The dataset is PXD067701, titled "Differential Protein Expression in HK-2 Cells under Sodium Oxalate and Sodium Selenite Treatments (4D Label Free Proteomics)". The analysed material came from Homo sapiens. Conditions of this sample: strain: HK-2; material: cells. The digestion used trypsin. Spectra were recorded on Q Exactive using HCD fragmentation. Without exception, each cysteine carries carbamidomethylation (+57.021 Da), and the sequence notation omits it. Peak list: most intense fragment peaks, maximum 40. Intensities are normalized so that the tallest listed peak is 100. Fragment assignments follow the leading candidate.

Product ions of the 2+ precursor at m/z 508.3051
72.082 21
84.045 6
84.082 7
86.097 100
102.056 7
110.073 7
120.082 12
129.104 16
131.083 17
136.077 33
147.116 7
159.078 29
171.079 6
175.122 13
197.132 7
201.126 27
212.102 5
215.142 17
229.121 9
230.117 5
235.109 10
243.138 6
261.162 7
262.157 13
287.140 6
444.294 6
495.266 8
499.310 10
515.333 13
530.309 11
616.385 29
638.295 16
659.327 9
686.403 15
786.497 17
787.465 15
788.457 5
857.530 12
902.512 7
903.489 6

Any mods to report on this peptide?
None.

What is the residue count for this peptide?
Length: 11 residues.

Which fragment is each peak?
[(175.122, "y1 +R"), (444.294, "y4 +AVV"), (515.333, "y5 +A"), (616.385, "y6 +T"), (786.497, "y8 +GL"), (857.530, "y9 +A"), (159.078, "b2 +SA"), (230.117, "b3 +A"), (287.140, "b4 +G"), (212.102, "b3-H2O"), (131.083, "a2"), (197.132, "int. LT-H2O"), (215.142, "int. LT"), (72.082, "V immonium"), (86.097, "L/I immonium")]

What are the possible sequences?
SAAGLTAAVVR - 99%

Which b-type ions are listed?
b2, b3 and b4.